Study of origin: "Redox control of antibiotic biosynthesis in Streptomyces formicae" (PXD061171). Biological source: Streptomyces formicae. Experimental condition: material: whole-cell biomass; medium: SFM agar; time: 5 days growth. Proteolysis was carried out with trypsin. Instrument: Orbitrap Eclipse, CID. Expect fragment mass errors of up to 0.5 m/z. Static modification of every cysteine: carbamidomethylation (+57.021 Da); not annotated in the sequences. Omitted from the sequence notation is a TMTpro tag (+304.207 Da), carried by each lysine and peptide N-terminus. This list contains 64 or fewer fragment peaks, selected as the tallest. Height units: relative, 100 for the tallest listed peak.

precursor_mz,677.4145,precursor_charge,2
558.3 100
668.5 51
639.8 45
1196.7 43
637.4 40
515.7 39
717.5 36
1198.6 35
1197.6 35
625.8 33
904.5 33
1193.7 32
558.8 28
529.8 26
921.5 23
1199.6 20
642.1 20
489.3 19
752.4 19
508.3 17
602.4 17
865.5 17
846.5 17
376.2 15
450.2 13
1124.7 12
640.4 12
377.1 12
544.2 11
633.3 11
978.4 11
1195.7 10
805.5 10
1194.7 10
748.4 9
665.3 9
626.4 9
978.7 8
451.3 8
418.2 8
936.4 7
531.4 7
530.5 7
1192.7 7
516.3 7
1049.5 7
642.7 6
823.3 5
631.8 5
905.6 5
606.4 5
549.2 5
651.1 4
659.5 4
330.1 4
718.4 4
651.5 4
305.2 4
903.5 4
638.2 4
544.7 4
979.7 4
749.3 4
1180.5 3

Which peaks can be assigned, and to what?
[(451.3, "y1+ +K"), (508.3, "y2+ +G"), (637.4, "y3+ +E"), (752.4, "y4+ +D"), (865.5, "y5+ +I"), (936.4, "y6+ +A"), (418.2, "b1+ +L"), (489.3, "b2+ +A"), (602.4, "b3+ +I"), (717.5, "b4+ +D"), (846.5, "b5+ +E"), (903.5, "b6+ +G"), (668.5, "precursor-H2O++"), (638.2, "y3+ isotope"), (718.4, "b4+ isotope")]

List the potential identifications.
LAIDEGK (confidence 99%)

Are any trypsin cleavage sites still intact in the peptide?
None were missed.

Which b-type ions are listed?
b1, b2, b3, b4, b5 and b6.

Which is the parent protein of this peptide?
Cytochrome bc1 complex cytochrome c subunit (KY5_2135c, A0A291Q6P0), residues 47 to 53.